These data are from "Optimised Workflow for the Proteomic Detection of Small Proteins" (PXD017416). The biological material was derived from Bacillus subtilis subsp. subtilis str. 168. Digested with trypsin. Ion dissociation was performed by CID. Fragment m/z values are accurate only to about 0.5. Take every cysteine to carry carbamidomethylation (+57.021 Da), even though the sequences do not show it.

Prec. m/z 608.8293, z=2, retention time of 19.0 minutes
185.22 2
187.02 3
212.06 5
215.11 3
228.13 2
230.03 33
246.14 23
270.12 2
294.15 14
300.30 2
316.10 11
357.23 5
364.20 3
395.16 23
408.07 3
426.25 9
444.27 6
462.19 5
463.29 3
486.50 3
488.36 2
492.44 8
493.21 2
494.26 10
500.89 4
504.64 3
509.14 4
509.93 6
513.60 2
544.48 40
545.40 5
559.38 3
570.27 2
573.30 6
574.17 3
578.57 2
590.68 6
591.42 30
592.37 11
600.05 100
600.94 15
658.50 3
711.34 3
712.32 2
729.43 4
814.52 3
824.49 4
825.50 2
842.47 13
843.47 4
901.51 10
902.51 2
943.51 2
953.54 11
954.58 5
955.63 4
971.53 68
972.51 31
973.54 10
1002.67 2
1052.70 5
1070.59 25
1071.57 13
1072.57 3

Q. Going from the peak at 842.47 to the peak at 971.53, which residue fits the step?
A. The observed gap, 129.06, agrees with the residue mass of glutamate (E), 129.04.

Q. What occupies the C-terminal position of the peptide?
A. Lysine, written K.

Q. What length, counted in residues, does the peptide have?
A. Residues: 11.

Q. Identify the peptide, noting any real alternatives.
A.
- ESGERVALEVK - 0.99

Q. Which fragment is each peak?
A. 600.05: precursor-H2O(2+) | 971.53: b9 | 544.48: y10(2+) | 972.51: b9 13C | 1070.59: b10 | 246.14: y2 or a3 | 1071.57: b10 13C | 842.47: b8 | 953.54: b9-H2O | 357.23: y3-H2O | 1052.70: b10-H2O | 729.43: b7 | 824.49: b8-H2O | 843.47: b8 13C | 500.89: y9(2+) | 711.34: b7-H2O | 228.13: y2-H2O | 488.36: y4

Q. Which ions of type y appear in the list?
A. y4, y9 and y10.

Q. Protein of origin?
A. Co-chaperonin GroES (groES, P28599), residues 49 to 59.

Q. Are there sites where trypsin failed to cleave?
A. 1 altogether: after R5.